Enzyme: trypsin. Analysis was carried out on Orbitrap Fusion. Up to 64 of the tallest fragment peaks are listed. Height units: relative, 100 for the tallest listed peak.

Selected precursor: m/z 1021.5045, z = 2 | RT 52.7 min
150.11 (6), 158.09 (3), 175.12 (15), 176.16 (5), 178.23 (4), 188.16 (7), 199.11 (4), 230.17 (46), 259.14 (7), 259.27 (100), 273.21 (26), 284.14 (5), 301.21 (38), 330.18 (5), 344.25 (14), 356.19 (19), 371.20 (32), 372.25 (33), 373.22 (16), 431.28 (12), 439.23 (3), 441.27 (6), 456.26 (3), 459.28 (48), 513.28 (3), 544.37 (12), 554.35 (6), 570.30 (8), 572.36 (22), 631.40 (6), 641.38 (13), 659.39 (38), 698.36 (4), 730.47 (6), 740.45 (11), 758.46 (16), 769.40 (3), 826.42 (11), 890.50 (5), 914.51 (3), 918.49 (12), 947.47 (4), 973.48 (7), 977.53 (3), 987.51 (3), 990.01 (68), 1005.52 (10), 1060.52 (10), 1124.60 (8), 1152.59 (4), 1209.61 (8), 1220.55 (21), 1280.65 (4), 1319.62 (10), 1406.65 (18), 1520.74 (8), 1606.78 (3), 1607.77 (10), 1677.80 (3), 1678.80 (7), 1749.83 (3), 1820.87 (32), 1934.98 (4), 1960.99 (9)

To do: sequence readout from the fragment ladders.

Precursor (2+) at m/z 1021.5045: neutral mass 2040.994 Da.

Stepping through the b ions from the N-terminus, beginning from a proton (1.007):
b1 301.21: +300.20 = A with the terminal +229.16
b2 372.25: +71.04 = A
b3 459.28: +87.03 = S
b4 572.36: +113.08 = L/I
b5 659.39: +87.03 = S
b6 758.46: +99.07 = V
b7 918.49: +160.03 = C(+57.02)
b8 1005.52: +87.03 = S
b9 1152.59: +147.07 = F
b10 1209.61: +57.02 = G
b11 1280.65: +71.04 = A
Taking water and the last b ion from MH+ leaves 743.34 = a stretch of undetermined residues

The steps fix [TMT6plex]-AASLSVC[Carbamidomethyl]SFGA(743.34 Da), where a mass stands for residues that they leave open. L is written for L/I.

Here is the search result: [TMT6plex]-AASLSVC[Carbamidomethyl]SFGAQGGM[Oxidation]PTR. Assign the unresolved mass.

- QGGM[Oxidation]PTR: calculated 743.338, observed 743.34
Its calculated mass is 2040.992 Da, and the precursor gives 2040.994.

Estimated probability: 0.99
Explained peaks: [(175.12, "y1"), (373.22, "y3"), (301.21, "b1"), (372.25, "b2"), (459.28, "b3"), (572.36, "b4"), (659.39, "b5"), (758.46, "b6"), (918.49, "b7"), (1005.52, "b8"), (1152.59, "b9"), (1209.61, "b10"), (1280.65, "b11"), (158.09, "y1-NH3"), (259.14, "y2-NH3"), (356.19, "y3-NH3"), (456.26, "y4-CH4SO"), (513.28, "y5-CH4SO"), (570.30, "y6-CH4SO"), (698.36, "y7-CH4SO"), (769.40, "y8-CH4SO"), (826.42, "y9-CH4SO"), (973.48, "y10-CH4SO"), (1060.52, "y11-CH4SO"), (1220.55, "y12-CH4SO"), (1319.62, "y13-CH4SO"), (1406.65, "y14-CH4SO"), (1606.78, "y16-CH4SO"), (1677.80, "y17-CH4SO"), (441.27, "b3-H2O"), (554.35, "b4-H2O"), (641.38, "b5-H2O"), (740.45, "b6-H2O"), (987.51, "b8-H2O"), (1749.83, "b16-NH3"), (273.21, "a1"), (344.25, "a2"), (431.28, "a3"), (544.37, "a4"), (631.40, "a5"), (730.47, "a6"), (890.50, "a7"), (977.53, "a8"), (1124.60, "a9"), (199.11, "int(PT)"), (230.17, "tag ion")]